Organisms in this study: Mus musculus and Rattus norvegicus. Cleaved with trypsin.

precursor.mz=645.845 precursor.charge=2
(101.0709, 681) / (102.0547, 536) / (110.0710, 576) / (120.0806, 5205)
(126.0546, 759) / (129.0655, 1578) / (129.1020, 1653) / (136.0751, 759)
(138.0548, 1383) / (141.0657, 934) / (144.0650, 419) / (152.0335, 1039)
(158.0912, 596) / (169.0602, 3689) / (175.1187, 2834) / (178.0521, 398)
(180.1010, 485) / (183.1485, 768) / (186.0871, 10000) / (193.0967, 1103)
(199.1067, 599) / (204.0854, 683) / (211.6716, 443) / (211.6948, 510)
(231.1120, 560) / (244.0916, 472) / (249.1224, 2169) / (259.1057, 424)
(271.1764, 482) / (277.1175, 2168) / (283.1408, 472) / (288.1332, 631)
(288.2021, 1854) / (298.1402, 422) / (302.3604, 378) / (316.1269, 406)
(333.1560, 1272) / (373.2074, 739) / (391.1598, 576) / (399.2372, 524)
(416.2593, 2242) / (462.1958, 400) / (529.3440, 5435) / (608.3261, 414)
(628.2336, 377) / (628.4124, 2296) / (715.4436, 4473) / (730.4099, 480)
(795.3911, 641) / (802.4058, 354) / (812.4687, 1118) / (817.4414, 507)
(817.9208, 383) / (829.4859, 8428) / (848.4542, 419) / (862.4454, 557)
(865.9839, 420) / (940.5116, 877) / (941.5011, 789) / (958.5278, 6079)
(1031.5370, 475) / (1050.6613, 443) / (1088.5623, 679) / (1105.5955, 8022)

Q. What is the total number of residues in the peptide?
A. 11 residues.

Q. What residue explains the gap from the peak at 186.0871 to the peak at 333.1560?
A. The gap comes to 147.0689. The residue that fits is phenylalanine (F), residue mass 147.0684.

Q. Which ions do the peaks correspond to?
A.
  175.1187 y1
  288.2021 y2
  416.2593 y3
  529.3440 y4
  628.4124 y5
  715.4436 y6
  829.4859 y7
  958.5278 y8
  1105.5955 y9
  186.0871 b2
  333.1560 b3
  462.1958 b4
  271.1764 y2-NH3
  399.2372 y3-NH3
  940.5116 y8-H2O
  941.5011 y8-NH3
  1088.5623 y9-NH3
  608.3261 y10-H2O++
  169.0602 b2-NH3
  316.1269 b3-NH3
  158.0912 a2
  244.0916 internal EN
  249.1224 internal FE-CO
  259.1057 internal FE-H2O
  277.1175 internal FE
  391.1598 internal FEN
  101.0709 Imm-Q
  102.0547 Imm-E
  120.0806 Imm-F

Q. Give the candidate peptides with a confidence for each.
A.
#1 GQFENSVLQLR (99%)